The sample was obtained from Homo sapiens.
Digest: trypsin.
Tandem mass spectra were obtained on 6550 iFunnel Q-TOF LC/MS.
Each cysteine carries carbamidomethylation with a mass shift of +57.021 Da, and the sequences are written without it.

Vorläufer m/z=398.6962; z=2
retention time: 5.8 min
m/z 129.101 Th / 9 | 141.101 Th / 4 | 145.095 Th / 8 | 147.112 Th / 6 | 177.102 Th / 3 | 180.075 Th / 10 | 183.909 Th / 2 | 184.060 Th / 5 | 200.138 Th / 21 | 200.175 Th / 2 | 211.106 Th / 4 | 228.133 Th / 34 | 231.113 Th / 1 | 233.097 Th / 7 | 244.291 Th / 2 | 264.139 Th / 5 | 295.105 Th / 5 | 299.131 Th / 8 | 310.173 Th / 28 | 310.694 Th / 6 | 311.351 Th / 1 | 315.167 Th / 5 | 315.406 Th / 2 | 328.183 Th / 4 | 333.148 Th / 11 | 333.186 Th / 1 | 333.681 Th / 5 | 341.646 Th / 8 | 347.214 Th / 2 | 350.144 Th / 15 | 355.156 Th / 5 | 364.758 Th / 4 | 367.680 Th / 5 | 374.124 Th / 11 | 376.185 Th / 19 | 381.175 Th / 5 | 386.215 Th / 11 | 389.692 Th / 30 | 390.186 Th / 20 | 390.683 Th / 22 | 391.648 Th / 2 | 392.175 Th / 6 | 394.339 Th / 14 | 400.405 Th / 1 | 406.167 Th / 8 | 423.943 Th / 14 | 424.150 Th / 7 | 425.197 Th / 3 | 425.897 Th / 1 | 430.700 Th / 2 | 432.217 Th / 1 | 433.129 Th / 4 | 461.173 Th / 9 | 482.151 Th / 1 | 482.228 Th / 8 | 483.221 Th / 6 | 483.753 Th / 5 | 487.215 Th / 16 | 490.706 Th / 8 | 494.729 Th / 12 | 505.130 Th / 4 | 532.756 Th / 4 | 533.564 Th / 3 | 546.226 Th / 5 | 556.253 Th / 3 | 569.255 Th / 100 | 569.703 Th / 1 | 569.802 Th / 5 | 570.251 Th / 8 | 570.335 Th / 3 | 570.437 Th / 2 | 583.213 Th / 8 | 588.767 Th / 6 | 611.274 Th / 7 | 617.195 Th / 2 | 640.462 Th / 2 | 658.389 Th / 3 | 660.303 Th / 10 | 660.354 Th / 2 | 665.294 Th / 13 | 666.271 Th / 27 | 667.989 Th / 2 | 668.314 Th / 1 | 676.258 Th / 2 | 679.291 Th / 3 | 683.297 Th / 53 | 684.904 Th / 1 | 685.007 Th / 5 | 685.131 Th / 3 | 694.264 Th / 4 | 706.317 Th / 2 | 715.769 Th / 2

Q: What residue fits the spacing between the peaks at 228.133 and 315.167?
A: Delta = 87.034; match: serine (S) (residue mass 87.032).

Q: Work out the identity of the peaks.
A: {"y5": 569.255, "y6": 683.297, "b2": 228.133, "precursor-H2O^2": 389.692, "y2": 310.173, "y6-NH3": 666.271, "a2": 200.138, "precursor-NH3^2": 390.186, "b5": 487.215, "y6-H2O": 665.294, "y6-H2O^2": 333.148, "y1-H2O": 129.101, "y4": 482.228, "y1": 147.112, "b3": 315.167, "b4-NH3": 355.156, "b2-NH3": 211.106, "y3": 425.197}

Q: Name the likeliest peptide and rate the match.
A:
1. LNSGDYK (very strong)

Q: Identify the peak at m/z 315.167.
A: The ion b3 gives the peak at m/z 315.167; it corresponds to the first 3 residues (LNS), charge 1+.